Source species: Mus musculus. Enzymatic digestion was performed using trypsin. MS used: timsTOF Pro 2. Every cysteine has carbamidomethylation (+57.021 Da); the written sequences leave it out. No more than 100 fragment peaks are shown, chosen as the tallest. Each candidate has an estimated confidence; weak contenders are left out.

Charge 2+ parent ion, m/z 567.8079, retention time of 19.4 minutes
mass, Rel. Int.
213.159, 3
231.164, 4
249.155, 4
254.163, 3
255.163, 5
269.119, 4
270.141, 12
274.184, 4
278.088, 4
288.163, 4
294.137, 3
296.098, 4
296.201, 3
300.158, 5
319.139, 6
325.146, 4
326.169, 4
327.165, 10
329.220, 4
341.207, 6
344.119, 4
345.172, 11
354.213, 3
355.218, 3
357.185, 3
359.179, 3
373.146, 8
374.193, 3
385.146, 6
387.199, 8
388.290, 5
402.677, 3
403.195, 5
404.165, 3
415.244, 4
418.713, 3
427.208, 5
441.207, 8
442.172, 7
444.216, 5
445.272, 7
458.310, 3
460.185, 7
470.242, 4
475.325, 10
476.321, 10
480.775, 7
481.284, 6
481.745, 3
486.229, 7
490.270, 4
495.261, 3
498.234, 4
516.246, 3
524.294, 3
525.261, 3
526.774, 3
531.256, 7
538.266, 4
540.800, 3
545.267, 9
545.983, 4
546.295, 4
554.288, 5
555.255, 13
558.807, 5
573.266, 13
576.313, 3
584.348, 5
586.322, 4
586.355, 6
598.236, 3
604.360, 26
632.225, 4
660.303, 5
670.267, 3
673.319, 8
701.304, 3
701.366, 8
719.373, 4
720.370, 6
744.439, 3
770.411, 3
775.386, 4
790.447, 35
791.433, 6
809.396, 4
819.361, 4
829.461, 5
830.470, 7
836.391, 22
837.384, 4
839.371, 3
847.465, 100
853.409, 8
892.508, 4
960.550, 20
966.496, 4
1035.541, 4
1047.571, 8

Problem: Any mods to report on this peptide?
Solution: No, none.

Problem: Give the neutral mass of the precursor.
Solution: M = (m/z − 1.00728) × 2 = 1133.601 Da.

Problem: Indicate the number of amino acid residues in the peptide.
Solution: 10 residues.

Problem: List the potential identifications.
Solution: SSLGWESLKK
Match probability: 0.99

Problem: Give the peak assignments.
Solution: 270.14: b3-H2O, 327.17: b4-H2O, 329.22: internal SLK, 345.17: b4, 388.29: y3, 460.19: internal GWES, 475.33: y4, 480.78: y8++, 516.25: internal WESL, 524.29: y9++, 531.26: b5, 558.81: prec-H2O++, 586.36: y5-H2O, 604.36: y5, 660.30: b6, 790.45: y6, 829.46: y7-H2O, 847.47: y7, 960.55: y8, 1047.57: y9

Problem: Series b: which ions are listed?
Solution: b4, b5 and b6.

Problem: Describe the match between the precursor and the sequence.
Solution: The m/z should be 567.8113 in theory, so the error is -6.0 ppm.